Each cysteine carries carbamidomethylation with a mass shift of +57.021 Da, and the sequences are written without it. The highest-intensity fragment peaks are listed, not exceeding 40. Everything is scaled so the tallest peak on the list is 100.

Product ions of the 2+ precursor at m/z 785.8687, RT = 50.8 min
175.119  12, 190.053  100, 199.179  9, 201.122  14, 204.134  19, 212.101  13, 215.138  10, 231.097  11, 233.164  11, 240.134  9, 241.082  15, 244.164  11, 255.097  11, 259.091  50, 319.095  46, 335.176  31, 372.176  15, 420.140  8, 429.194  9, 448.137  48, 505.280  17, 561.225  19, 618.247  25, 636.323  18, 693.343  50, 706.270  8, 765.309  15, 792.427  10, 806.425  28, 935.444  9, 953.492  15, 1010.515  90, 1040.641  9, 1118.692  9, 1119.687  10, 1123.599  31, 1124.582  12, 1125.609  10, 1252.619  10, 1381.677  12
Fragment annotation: 190.05 (b1) | 1010.52 (y10) | 693.34 (y7) | 259.09 (int(EE)) | 448.14 (b3) | 319.10 (b2) | 1123.60 (y11) | 335.18 (y3) | 806.43 (y8) | 618.25 (b5) | 561.23 (b4) | 204.13 (y2) | 636.32 (y6) | 505.28 (y5) | 241.08 (int(EE-H2O)) | 765.31 (b6) | 953.49 (y9) | 372.18 (int(EEI)) | 1381.68 (y13) | 255.10 (b2-CH4SO) | 231.10 (int(EE-CO)) | 429.19 (int(EEIG)) | 420.14 (a3)
Peptide call: [+42.0106]-M[+15.9949]EEIGFLGMGIMGK, probability 0.99
Error: -0.8 ppm | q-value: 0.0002 | Protein match: Glyoxylate/succinic semialdehyde reductase 1 (LOC107795700, A0A1S4AB88) | Residues the ladder does not order: G10-I11, G13-K14

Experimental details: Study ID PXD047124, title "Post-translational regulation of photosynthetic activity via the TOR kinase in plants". Organism: Nicotiana benthamiana. Agroinfiltrated leaves; biotin-labelled proteins enriched on streptavidin beads, or GFP-fusions immunoprecipitated with anti-GFP nanobody beads; on-bead or S-trap trypsin digestion; C18 nanoLC, Q Exactive Plus positive mode, top-10 DDA. Experimental condition: material: leaf. enzyme=trypsin. Precursor fragmentation: HCD.